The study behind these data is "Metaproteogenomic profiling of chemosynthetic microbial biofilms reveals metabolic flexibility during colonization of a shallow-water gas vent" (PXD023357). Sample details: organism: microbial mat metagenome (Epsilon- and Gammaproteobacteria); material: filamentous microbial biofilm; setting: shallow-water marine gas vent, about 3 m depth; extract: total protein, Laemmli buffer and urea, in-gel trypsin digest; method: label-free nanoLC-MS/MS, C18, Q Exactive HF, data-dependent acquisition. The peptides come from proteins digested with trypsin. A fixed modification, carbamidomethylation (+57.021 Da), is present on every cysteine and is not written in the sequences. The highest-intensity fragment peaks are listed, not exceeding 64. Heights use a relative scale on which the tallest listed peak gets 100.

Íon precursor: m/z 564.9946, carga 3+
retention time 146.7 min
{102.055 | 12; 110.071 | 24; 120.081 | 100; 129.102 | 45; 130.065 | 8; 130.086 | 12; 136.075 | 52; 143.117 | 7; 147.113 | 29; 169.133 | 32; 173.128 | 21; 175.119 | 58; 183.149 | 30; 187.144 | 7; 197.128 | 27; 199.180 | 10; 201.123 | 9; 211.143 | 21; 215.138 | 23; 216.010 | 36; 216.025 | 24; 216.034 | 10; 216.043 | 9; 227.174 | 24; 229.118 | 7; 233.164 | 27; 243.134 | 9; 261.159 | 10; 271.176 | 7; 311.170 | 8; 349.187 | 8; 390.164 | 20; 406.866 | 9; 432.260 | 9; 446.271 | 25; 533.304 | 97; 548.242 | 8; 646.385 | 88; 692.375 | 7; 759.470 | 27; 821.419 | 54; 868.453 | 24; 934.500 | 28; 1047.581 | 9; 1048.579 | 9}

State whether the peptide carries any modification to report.
No, none to report.

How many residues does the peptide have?
The peptide has 15 residues.

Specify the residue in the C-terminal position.
Residue: arginine (R).

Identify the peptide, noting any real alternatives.
KFGVPYELIISSALR (99%)

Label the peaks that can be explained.
102.055 -> imm E; 120.081 -> imm F; 136.075 -> imm Y; 169.133 -> internal VP-CO; 173.128 -> internal IS-CO; 175.119 -> y1; 197.128 -> internal VP; 199.180 -> internal LI-CO; 201.123 -> internal IS; 215.138 -> internal EL-CO; 227.174 -> internal LI; 243.134 -> internal EL; 271.176 -> y2-NH3; 390.164 -> internal PYE; 432.260 -> b4; 446.271 -> y4; 533.304 -> y5; 646.385 -> y6; 692.375 -> b6; 759.470 -> y7; 821.419 -> b7; 934.500 -> b8; 1047.581 -> b9; 1048.579 -> b9 isotope

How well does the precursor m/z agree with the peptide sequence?
A theoretical m/z of 564.9943 puts the error at +0.5 ppm.